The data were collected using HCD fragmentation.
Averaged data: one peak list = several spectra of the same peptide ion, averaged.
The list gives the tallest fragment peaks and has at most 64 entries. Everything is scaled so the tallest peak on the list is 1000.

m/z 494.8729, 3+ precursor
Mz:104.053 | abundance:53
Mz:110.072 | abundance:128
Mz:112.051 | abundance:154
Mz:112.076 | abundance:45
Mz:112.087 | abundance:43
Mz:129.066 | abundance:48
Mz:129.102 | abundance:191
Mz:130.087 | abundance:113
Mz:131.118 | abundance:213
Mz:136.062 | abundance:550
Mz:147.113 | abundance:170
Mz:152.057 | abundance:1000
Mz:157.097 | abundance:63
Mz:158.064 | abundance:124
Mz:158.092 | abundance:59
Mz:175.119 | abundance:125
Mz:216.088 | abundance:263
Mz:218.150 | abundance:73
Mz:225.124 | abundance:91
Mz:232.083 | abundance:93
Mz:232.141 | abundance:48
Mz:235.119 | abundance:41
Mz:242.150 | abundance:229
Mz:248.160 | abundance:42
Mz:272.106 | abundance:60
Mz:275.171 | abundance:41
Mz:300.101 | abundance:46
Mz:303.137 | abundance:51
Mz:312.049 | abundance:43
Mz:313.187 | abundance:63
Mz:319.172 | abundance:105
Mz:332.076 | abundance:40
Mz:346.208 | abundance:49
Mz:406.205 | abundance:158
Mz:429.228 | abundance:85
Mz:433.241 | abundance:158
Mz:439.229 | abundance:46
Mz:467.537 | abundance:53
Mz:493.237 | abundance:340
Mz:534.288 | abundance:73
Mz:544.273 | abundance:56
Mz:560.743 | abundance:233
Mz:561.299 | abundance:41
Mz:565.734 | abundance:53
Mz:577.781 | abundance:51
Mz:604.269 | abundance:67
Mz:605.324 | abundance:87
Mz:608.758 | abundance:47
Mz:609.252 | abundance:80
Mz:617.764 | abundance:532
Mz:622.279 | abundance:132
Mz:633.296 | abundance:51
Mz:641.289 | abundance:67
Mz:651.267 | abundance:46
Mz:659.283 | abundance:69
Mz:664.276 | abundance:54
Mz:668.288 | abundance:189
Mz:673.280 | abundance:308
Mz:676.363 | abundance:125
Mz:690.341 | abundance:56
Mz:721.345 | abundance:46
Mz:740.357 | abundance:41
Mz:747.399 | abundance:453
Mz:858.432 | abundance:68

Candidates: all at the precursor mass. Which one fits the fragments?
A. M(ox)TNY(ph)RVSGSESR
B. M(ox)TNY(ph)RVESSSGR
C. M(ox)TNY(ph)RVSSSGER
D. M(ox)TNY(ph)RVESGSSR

It is B, M(ox)TNY(ph)RVESSSGR.

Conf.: 0.95
Ions assigned:
104.053 → immonium M
112.087 → immonium R-NH3
158.092 → y1-NH3
175.119 → y1
232.141 → y2
319.172 → y3
406.205 → y4
439.229 → y8^2+
493.237 → y5
560.743 → y9^2+
604.269 → y6-H2O
608.758 → y10-H2O^2+
609.252 → y10-NH3^2+
617.764 → y10^2+
622.279 → y6
659.283 → y11-H2O^2+
668.288 → y11^2+
721.345 → y7